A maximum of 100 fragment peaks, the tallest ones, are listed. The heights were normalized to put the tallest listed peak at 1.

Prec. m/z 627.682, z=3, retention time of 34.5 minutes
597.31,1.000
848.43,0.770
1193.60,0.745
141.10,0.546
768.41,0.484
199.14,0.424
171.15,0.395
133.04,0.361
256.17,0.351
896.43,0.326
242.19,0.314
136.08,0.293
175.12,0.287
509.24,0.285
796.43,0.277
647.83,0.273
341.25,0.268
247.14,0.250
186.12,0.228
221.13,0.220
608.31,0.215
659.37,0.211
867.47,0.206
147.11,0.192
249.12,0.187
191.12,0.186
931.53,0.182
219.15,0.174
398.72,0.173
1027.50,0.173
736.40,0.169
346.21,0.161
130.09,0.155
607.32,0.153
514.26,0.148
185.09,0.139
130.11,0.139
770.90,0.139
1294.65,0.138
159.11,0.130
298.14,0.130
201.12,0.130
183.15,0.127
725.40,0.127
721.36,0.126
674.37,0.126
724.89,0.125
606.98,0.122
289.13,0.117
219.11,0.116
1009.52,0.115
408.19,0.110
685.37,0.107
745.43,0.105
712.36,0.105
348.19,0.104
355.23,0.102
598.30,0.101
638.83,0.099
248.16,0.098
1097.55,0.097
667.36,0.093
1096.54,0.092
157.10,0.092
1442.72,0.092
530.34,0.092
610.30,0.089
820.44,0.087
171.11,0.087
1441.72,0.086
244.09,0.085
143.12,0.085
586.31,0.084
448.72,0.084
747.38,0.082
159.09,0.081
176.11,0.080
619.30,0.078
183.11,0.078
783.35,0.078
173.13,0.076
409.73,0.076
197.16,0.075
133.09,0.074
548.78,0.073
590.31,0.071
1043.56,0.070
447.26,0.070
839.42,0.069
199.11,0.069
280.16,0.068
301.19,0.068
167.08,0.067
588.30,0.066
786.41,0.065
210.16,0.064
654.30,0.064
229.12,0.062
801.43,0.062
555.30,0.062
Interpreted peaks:
147.11: y1
248.16: y2
408.19: y3
509.24: y4
608.31: y5
736.40: y6
896.43: y7
448.72: y7++
1009.52: y8
1096.54: y9
548.78: y9++
1193.60: y10
597.31: y10++
1294.65: y11
647.83: y11++
1441.72: y12
721.36: y12++
770.90: y13++
820.44: y14++
242.19: b2
341.25: b3
130.09: y1-NH3
588.30: y10-H2O++
638.83: y11-H2O++
712.36: y12-H2O++
346.21: internal-VVF
348.19: internal-VFT
447.26: internal-VVFT
586.31: internal-PSIC(+57.02)K
685.37: internal-PSIC(+57.02)KV
133.04: C(cam) immonium
1097.55: y9 M+1
1442.72: y12 M+1
Possible identities:
- IKVVFTPSIC(+57.02)KVTC(+57.02)TK: 99%
Molecular formula: C84H145N21O23S2
Explained intensity: 38%
Cleavages seen: 14 of 15
Protein's organism: Homo sapiens
Order not shown by the fragments: I1-K2

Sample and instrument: The sample comes from Homo sapiens. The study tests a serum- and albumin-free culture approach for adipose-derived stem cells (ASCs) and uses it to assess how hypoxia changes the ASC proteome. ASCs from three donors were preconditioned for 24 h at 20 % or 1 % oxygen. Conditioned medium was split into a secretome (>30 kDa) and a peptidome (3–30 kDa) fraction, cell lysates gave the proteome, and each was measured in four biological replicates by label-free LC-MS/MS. Conditions of this sample: strain: primary adipose-derived stem cells; medium: StemPro E8 serum- and albumin-free medium; time: 24 h preconditioning; method: nanoUPLC C18 reversed phase, Q Exactive Plus, positive mode, label-free. The digestion used trypsin. Note that fragmentation was by HCD.